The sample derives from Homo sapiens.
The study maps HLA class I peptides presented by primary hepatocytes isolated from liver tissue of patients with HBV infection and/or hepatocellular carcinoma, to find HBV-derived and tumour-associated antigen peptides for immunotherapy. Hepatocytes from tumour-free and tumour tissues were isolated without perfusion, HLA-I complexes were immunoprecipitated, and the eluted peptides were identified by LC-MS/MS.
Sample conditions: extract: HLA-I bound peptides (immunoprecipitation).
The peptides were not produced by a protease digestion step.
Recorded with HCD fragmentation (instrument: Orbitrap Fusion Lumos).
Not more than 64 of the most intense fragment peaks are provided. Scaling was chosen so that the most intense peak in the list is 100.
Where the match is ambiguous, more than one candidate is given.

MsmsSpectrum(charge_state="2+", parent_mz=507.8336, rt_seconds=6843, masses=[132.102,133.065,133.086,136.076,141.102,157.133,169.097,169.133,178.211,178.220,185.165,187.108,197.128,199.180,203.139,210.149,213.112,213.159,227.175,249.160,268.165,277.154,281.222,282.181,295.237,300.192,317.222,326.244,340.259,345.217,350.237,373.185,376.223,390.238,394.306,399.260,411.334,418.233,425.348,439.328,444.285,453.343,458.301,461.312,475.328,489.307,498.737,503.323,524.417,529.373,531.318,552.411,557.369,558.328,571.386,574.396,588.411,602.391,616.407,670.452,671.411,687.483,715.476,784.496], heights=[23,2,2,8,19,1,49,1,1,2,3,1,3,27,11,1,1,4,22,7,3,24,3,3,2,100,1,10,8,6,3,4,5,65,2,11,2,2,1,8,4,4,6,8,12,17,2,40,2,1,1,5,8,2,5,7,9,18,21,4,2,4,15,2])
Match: LLYLLVPAL
How sure: near certain, 99%
PTMs: none | Formula: C52H87N9O11 | Calculated monoisotopic mass: 1013.6525 Da | Error: +0.1 ppm | Bonds covered: 7 of 8 | Source protein: Complement C1r subcomponent (C1R, P00736) | Protein positions: 3-11 | Protein's organism: Homo sapiens | Measured neutral mass: 1013.653 Da | Order not fixed by the main ion series: none
What each peak is:
132.102  y1
136.076  imm(Y)
141.102  internal PA-CO
169.097  internal PA
169.133  internal VP-CO
185.165  internal LV-CO
197.128  internal VP
199.180  a2
203.139  y2
213.159  internal LV
227.175  b2
249.160  internal LY-CO
268.165  internal VPA
277.154  internal LY
282.181  y3-H2O
300.192  y3
326.244  internal LLV
390.238  b3
399.260  y4
475.328  a4
489.307  internal YLLV
503.323  b4
588.411  a5
616.407  b5
687.483  a6
715.476  b6